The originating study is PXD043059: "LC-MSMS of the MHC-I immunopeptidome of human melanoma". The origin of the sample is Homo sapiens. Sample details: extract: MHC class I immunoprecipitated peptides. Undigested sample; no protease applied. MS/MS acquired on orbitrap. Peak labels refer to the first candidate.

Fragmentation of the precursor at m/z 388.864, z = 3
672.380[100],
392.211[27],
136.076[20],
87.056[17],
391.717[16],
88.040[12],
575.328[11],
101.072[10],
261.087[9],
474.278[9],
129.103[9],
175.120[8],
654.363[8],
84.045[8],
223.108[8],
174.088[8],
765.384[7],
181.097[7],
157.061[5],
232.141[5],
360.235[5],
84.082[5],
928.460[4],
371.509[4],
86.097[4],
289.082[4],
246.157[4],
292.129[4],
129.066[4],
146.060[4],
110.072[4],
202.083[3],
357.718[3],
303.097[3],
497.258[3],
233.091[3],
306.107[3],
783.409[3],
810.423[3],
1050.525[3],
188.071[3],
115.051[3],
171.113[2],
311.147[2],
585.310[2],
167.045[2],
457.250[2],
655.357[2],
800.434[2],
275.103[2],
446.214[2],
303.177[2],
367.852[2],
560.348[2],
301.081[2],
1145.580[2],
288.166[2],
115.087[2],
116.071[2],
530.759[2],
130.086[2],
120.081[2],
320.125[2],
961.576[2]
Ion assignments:
ion	m/z
y1 +R	175.120
y2 +G	232.141
y3 +K	360.235
y4 +N	474.278
y5 +T	575.328
y5++	288.166
y6 +P	672.380
y7 +Q	800.434
y9 +SY	1050.525
b2 +NS	202.083
y4-NH3	457.250
y6-H2O	654.363
y6-NH3	655.357
y7-NH3	783.409
y7-H2O++	391.717
y7-NH3++	392.211
a1	87.056
a2	174.088
YQ internal	292.129
imm. Q-NH3	84.045
imm. K-NH3	84.082
imm. Q	101.072
imm. Y	136.076
Best match: NSYQPTNKGR, probability 99%
Modifications: none | Calculated monoisotopic mass: 1163.5683 Da | Matched intensity: 65% | Bond coverage: 9 of 9 | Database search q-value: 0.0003 | Taxon: Homo sapiens | Stretches of unproven order: none